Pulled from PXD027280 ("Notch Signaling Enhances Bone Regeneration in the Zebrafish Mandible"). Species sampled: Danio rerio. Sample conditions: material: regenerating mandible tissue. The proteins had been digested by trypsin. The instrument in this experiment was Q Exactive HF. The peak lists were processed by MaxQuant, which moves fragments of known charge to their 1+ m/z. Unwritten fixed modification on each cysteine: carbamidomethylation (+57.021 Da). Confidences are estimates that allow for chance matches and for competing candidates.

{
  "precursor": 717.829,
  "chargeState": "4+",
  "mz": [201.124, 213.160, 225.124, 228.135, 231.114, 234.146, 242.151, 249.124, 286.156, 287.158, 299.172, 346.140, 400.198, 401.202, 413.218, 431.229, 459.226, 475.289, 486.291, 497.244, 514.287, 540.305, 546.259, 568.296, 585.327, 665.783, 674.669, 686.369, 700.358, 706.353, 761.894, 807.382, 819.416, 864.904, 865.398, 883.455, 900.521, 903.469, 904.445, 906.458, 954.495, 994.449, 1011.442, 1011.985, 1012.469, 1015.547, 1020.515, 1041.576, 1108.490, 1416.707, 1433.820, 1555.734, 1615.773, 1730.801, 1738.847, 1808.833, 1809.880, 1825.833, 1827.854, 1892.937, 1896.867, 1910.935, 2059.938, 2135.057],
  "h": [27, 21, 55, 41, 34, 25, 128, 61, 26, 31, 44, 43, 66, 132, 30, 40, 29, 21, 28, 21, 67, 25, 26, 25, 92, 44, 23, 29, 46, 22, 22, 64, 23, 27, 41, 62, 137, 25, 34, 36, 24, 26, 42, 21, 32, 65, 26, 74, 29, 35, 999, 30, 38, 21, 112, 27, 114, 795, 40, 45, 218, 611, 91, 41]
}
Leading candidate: EFSISGSTYAPDGQVCHEGKPVQCSK 0.90
Modified residues: only the fixed ones
Theoretical neutral mass: 2867.2854 Da
Bond coverage: 7 of 25
From protein: Sarcoplasmic/endoplasmic reticulum calcium ATPase 2b isoform X1 (atp2a2b, A0ACD6B7I4)
Location: 381-406
Order taken from the database: E1-T8, G13-E18, G19-C24, S25-K26
Annotation:
- 234.15: y2
- 249.12: a2
- 346.14: b3-H2O
- 459.23: b4-H2O
- 546.26: b5-H2O
- 807.38: y14++
- 864.90: y15++
- 903.47: y8
- 1825.83: y16
- 1896.87: y17
- 2059.94: y18